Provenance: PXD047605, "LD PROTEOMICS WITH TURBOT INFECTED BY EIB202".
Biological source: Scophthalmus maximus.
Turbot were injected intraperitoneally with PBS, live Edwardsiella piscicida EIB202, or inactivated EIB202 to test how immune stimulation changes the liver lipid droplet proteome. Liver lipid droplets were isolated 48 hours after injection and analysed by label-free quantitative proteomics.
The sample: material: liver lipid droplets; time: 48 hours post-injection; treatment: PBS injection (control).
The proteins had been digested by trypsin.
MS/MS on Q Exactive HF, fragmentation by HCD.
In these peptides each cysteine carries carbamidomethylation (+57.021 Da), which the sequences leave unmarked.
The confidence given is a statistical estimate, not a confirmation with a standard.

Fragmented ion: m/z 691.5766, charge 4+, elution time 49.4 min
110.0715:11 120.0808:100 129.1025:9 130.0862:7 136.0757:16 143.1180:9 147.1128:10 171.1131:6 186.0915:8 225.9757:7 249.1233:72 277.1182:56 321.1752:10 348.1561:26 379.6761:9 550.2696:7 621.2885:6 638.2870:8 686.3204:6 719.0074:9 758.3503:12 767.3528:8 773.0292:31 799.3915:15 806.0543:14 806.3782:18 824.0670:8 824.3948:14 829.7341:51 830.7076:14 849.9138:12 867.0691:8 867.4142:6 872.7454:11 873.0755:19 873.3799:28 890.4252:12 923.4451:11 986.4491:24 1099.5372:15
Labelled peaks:
147.1128  y1 +K
321.1752  y3 +SS
621.2885  y6 +AND
758.3503  y7 +H
379.6761  y7^2
873.3799  y8 +D
986.4491  y9 +L
1099.5372  y10 +L
550.2696  y10^2
799.3915  y14^2
849.9138  y15^2 +T
923.4451  y16^2 +F
773.0292  y20^3
806.0543  y21^3 +V
829.7341  y22^3 +A
872.7454  y23^3 +E
277.1182  b2 +FE
348.1561  b3 +A
873.0755  b23^3
129.1025  y1-18
130.0862  y1-17
249.1233  a2
143.1180  int. AV-28
171.1131  int. AV
110.0715  imm(H)
120.0808  imm(F)
136.0757  imm(Y)
First choice: FEAVYGNHFTPCQLLLDHANDSSK 99%
Theoretical neutral mass: 2762.2759 Da
Precursor mass error: +0.5 ppm
Precursor neutral mass: 2762.277 Da
Order not fixed by the main ion series: Y5-H8, P11-L14, A19-D21